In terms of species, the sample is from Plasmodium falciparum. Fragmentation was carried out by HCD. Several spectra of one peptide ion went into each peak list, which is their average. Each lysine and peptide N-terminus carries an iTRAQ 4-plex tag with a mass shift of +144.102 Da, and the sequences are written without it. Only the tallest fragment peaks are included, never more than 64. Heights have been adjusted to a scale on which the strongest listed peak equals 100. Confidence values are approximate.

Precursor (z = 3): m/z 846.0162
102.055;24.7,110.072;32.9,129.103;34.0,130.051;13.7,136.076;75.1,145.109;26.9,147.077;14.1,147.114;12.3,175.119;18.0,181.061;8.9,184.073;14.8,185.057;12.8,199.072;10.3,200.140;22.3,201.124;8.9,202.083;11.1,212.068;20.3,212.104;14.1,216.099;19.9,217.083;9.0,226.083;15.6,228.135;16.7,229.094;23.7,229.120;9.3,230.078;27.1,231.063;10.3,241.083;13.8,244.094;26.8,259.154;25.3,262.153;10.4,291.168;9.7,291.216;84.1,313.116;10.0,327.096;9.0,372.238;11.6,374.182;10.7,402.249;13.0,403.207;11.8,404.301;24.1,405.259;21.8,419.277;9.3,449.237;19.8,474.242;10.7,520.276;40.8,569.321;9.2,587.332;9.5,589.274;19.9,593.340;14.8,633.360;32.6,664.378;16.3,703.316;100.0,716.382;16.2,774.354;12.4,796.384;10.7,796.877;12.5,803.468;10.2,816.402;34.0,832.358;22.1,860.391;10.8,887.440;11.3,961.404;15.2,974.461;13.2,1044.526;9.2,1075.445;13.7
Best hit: NDTNNILDS(+79.97)SYNEEGNENNR
Confidence: 45%
Also possible: NDTNNILDSS(+79.97)YNEEGNENNR - 40%; NDTNNILDSSY(+79.97)NEEGNENNR - 15%
The doubt is over which residue is modified.
Peak annotations, taking the likeliest candidate: 102.06: imm(E), 136.08: imm(Y), 145.11: cleaved tag, 175.12: y1, 259.15: b1, 374.18: b2, 403.21: y3, 589.27: b4, 703.32: b5, 816.40: b6, 832.36: y7, 961.40: y8, 1075.45: y9